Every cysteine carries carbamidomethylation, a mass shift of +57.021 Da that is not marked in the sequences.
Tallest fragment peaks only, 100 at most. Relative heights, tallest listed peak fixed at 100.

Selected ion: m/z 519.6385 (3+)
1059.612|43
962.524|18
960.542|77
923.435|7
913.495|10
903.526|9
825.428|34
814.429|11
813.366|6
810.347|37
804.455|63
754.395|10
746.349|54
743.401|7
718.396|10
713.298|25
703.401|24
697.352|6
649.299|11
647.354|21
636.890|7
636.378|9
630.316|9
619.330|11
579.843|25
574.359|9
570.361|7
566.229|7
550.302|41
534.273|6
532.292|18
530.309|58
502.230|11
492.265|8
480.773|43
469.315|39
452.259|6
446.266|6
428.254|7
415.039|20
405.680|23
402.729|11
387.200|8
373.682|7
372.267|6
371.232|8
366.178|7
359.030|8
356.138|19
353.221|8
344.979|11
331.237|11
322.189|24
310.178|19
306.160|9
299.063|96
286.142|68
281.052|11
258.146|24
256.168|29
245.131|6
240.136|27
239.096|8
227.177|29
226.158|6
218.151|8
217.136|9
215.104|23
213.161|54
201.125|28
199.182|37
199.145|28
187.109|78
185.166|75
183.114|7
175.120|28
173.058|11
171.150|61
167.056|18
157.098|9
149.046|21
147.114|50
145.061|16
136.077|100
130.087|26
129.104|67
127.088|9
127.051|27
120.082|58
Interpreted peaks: 147.11 [y(1)], 218.15 [y(2)], 331.24 [y(3)], 446.27 [y(4)], 574.36 [y(5)], 703.40 [y(6)], 804.46 [y(7)], 402.73 [y(7)²⁺], 903.53 [y(8)], 452.26 [y(8)²⁺], 960.54 [y(9)], 480.77 [y(9)²⁺], 1059.61 [y(10)], 530.31 [y(10)²⁺], 579.84 [y(11)²⁺], 636.38 [y(12)²⁺], 173.06 [b(2)], 286.14 [b(3)], 129.10 [y(1)-H2O], 130.09 [y(1)-NH3], 201.13 [y(2)-NH3], 428.25 [y(4)-H2O], 145.06 [a(2)], 258.15 [a(3)], 256.17 [internal VVG]
Match: GDILVVGVTEKDLAK
Confidence: almost certain
Modified residues: none | Theoretical neutral mass: 1555.8821 Da | Bond coverage: 13 of 14 | Precursor neutral mass: 1555.894 Da

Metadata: Organism(s): Arabidopsis thaliana. Sample details: strain: Col-0; genotype: wild type; material: seedlings (cotyledons); treatment: lincomycin; time: 6 days after sowing; extract: soluble protein fraction. The digest was prepared with trypsin. Note that the instrument was Q Exactive.